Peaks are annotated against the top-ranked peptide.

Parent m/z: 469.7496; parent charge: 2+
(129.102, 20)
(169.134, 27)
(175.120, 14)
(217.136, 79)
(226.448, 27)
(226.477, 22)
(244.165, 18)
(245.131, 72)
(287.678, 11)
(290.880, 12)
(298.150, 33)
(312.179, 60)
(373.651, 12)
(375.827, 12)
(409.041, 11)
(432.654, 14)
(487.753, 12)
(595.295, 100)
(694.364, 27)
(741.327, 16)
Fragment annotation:
* 175.120 = y1 +R
* 312.179 = y2 +H
* 595.295 = y5 +PAD
* 298.150 = y5++
* 694.364 = y6 +V
* 245.131 = b2 +ML
* 217.136 = a2
Interpretation: MLVPADHR [good, 95%]
Modified residues: none
Chemical formula: C40H67N13O11S
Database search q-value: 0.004

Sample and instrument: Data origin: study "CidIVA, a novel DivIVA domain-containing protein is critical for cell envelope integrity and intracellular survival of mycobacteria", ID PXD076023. Experimental condition: organism: Mycobacterium smegmatis; material: cell lysate immunoprecipitate; treatment: anti-FLAG pull-down; time: 12 h growth. Digested with trypsin. Acquisition details: instrument orbitrap, fragmentation HCD.